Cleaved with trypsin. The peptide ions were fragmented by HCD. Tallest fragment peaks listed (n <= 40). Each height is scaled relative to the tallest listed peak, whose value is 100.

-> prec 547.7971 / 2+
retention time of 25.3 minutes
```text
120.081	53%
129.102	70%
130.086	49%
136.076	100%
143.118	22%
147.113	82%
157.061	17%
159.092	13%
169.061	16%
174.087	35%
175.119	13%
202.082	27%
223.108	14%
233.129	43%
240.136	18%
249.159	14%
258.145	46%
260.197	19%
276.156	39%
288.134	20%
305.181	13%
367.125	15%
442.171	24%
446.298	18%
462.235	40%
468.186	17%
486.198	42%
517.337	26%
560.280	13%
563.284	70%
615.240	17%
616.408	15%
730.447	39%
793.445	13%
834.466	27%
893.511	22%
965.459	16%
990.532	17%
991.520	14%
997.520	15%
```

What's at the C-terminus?
Lysine, K.

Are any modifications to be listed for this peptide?
Nope.

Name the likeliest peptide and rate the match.
NSYNVASVIK (confidence 0.99)

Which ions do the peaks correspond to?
{"y1": 147.113, "y2": 260.197, "y4": 446.298, "y5": 517.337, "y6": 616.408, "y7": 730.447, "y8": 893.511, "b2": 202.082, "y1-H2O": 129.102, "y1-NH3": 130.086, "a2": 174.087, "internal-VAS-H2O": 240.136, "internal-VAS": 258.145, "Y immonium": 136.076}

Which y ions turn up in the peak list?
y1, y2, y4, y5, y6, y7 and y8.

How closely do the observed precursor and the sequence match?
m/z (calc) = 547.7957; error = +2.6 ppm.